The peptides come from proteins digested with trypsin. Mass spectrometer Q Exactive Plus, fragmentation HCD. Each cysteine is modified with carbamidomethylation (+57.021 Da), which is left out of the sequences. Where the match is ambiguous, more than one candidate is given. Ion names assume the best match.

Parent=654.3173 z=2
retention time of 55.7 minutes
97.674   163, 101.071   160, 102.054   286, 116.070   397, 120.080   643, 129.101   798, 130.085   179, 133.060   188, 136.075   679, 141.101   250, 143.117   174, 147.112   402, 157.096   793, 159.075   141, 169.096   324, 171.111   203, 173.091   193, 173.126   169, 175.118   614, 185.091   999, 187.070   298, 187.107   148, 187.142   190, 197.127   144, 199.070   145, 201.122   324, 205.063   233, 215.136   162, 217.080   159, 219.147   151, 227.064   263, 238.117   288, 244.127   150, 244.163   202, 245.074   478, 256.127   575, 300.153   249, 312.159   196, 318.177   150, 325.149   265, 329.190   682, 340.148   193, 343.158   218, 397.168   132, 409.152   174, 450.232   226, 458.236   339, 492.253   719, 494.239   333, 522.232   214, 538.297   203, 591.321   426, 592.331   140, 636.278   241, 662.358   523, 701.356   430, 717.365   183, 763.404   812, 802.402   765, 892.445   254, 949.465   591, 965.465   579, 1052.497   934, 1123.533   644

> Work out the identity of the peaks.
ion	m/z
imm. Y	136.075
a2	157.096
y1	175.118
b2	185.091
b3-H2O	238.117
b3	256.127
b4-H2O	325.149
b4	343.158
y4	538.297
y5	701.356
y6	802.402
y7	965.465
y8	1052.497
y9	1123.533

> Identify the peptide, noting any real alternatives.
SPASYTYTVYR (0.99)

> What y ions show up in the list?
y1, y4, y5, y6, y7, y8 and y9.

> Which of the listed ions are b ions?
b2, b3 and b4.

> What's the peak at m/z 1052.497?
The peak at m/z 1052.497 belongs to y8, i.e. the last 8 residues (SYTYTVYR), charge 1+.